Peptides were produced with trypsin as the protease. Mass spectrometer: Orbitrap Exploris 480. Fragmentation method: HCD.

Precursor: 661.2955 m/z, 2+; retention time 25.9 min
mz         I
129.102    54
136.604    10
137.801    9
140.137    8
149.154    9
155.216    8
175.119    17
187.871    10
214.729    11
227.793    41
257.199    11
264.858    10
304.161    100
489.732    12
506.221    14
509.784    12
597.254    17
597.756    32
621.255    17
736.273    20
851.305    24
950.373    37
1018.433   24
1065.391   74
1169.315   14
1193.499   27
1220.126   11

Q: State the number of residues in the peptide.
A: A total of 11 residues.

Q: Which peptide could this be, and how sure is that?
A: KKDVDDDSDER
Probability correct: 99%

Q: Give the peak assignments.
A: 175.119 is y1 | 257.199 is b2 | 304.161 is y2 | 506.221 is y4 | 597.254 is y10^2+ | 621.255 is y5 | 736.273 is y6 | 851.305 is y7 | 950.373 is y8 | 1018.433 is b9 | 1065.391 is y9 | 1193.499 is y10

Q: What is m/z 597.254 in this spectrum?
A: Peak m/z 597.254 -> y10^2+: the last 10 residues (KDVDDDSDER), charge 2+.

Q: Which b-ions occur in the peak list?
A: b2 and b9.

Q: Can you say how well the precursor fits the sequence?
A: The theoretical value, m/z 661.2970, yields a relative error of -2.2 ppm.